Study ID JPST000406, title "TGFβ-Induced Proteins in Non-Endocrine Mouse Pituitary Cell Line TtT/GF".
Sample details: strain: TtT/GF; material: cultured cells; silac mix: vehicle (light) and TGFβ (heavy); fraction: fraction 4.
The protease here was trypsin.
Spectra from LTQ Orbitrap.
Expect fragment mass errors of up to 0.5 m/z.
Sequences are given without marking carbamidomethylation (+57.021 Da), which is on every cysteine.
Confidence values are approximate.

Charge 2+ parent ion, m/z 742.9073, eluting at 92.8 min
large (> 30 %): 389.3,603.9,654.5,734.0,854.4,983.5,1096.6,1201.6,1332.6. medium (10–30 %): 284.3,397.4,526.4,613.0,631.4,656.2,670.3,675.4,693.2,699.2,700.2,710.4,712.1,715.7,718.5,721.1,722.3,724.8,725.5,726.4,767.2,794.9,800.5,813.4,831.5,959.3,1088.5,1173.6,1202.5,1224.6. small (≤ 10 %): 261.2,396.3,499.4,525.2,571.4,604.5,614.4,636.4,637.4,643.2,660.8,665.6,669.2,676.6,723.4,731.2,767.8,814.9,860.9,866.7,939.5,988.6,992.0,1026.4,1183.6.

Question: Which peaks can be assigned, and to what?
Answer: b2 261.2 | y2 284.3 | b3 389.3 | y3 397.4 | y4 526.4 | y10-H2O++ 603.9 | y10++ 613.0 | b5-NH3 614.4 | b5 631.4 | y5-H2O 636.4 | y5-NH3 637.4 | y5 654.5 | y11++ 669.2 | b6 718.5 | precursor-H2O++ 734.0 | b7-H2O 813.4 | b7 831.5 | y7 854.4 | b8 959.3 | y8 983.5 | b9 1088.5 | y9 1096.6 | b10-H2O 1183.6 | b10 1201.6 | b10 M+1 1202.5 | y10 1224.6 | b11 1332.6

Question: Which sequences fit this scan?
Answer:
1. FLQLESLQELMK[Label:13C(6)] [high]

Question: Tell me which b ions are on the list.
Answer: b2, b3, b5, b6, b7, b8, b9, b10 and b11.

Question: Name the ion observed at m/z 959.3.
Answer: Peak at m/z 959.3, assigned b8: the first 8 residues (FLQLESLQ), charge 1+.

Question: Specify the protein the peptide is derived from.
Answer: Golgi-specific brefeldin A-resistance guanine nucleotide exchange factor 1 (Gbf1, Q6DFZ1), residues 1125 to 1136.

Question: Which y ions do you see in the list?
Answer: y2, y3, y4, y5, y7, y8, y9, y10 and y11.